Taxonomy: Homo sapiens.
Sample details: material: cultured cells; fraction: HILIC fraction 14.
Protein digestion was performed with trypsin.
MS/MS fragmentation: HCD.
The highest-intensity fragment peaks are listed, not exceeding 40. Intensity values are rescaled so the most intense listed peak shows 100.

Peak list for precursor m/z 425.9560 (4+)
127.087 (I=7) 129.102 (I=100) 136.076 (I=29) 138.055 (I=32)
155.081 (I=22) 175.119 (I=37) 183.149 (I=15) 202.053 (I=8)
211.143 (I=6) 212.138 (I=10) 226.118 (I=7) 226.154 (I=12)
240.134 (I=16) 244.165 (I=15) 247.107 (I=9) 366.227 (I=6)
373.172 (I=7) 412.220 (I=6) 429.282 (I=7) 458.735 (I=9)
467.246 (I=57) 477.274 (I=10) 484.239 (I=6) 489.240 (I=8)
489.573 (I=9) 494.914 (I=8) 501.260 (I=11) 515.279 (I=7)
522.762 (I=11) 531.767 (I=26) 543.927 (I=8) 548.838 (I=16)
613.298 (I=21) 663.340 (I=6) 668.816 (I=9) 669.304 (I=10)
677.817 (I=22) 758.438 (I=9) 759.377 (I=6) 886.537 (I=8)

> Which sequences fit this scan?
AM(ox)KEYEGGRGESSKR
How sure: 0.99

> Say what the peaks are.
ion	m/z
imm(Y)	136.076
b2-CH4SO	155.081
y1	175.119
b4-CH4SO	412.220
y9-NH3(2+)	458.735
y9(2+)	467.246
y4	477.274
y13(3+)	494.914
y10-H2O(2+)	522.762
y10(2+)	531.767
y14(3+)	543.927
y11(2+)	613.298
y6	663.340
y12-H2O(2+)	668.816
y12-NH3(2+)	669.304
y12(2+)	677.817

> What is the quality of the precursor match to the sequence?
The calculated m/z is 425.9560, so the error is +0.1 ppm.

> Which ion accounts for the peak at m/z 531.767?
m/z 531.767 is labelled y10(2+), which refers to the last 10 residues (EGGRGESSKR), charge 2+.

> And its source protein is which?
FACT complex subunit SSRP1 (SSRP1, Q08945), residues 610 to 624.

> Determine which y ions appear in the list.
y1, y4, y6, y9, y10, y11, y12, y13 and y14.